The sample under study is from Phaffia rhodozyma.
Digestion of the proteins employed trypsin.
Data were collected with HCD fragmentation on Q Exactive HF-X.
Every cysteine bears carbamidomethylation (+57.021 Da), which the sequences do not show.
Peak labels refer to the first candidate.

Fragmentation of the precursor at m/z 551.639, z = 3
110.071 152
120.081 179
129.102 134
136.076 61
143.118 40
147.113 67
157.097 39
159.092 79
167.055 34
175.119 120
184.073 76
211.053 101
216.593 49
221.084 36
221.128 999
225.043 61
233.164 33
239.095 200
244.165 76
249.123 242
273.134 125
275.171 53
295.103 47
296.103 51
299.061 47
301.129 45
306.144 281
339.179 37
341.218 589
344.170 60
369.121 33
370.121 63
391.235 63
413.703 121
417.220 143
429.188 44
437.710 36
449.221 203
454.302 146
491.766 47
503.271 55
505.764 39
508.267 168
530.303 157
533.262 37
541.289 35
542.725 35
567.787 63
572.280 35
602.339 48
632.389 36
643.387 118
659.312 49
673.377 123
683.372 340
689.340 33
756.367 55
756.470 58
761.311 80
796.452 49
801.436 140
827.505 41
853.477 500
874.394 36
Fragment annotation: 175.119 -> y1 +R, 417.220 -> y5, 530.303 -> y6 +L, 643.387 -> y7 +I, 756.470 -> y8 +I, 827.505 -> y9 +A, 429.188 -> b4, 689.340 -> b6 +FI, 413.703 -> b7++ +H, 449.221 -> b8++ +A, 505.764 -> b9++ +I, 110.071 -> imm H, 120.081 -> imm F, 136.076 -> imm Y
Proposed sequence: YGHAFIHAIILGAGGR (confidence 99%)
Chemical formula: C77H117N23O18; Calculated mass: 1651.8947 Da; Explained intensity: 20%; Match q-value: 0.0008; Species: Phaffia rhodozyma; Observed mass: 1651.895 Da; Order not shown by the fragments: Y1-A4, F5-I6, G12-G15
Likely interfering peptide: TFGIGGDLPPK, 2+, precursor 551.30. Ions: 147.113 -> y1, 244.165 -> y2, 249.123 -> b2, 306.144 -> b3, 341.218 -> y3, 454.302 -> y4, 683.372 -> y7, 796.452 -> y8, 853.477 -> y9